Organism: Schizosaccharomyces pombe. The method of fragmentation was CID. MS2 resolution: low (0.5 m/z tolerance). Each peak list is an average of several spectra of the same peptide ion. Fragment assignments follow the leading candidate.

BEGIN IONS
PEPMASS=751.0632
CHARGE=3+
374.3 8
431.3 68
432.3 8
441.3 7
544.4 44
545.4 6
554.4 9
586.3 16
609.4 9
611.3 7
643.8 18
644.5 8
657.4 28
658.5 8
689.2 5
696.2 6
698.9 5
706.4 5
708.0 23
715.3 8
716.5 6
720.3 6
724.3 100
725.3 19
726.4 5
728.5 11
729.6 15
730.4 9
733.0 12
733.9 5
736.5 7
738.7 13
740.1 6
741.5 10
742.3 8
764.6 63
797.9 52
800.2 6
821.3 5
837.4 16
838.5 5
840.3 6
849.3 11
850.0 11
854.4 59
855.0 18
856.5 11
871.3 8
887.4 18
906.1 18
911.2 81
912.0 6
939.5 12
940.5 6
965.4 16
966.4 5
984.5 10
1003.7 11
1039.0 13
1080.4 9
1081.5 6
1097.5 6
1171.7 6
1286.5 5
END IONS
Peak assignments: [(374.3, "y3 +QAR"), (431.3, "y4 +G"), (544.4, "y5 +L"), (657.4, "y6 +I"), (728.5, "y7 +A"), (856.5, "y8 +Q"), (1171.7, "y11 +PAM[Oxidation]"), (586.3, "y11++"), (1286.5, "y12 +D"), (643.8, "y12++"), (708.0, "y13++ +Q"), (764.6, "y14++ +L"), (849.3, "y16++ +GI"), (906.1, "y17++ +L"), (441.3, "b4"), (554.4, "b5 +L"), (611.3, "b6 +G"), (724.3, "b7 +I"), (837.4, "b8 +L"), (965.4, "b9 +Q"), (1080.4, "b10 +D"), (797.9, "b15++"), (854.4, "b16++ +I"), (911.2, "b17++ +L"), (939.5, "b18++ +G"), (1039.0, "b20++ +QA"), (706.4, "b7-H2O"), (1003.7, "b19++ or y9"), (432.3, "y4 iso1"), (545.4, "y5 iso1"), (658.5, "y6 iso1"), (725.3, "b7 iso1"), (966.4, "b9 iso1"), (1081.5, "b10 iso1")]
ID: DPEVLGILQDPAM[Oxidation]QAILGQAR - 99%
Modified residues: oxidation on M13
Formula: C97H163N27O32S
Theoretical neutral mass: 2250.1678 Da
Backbone bonds with an ion: 14 of 20
Organism: Schizosaccharomyces pombe
Residues the ladder does not order: D1-V4, P11-M13, Q19-A20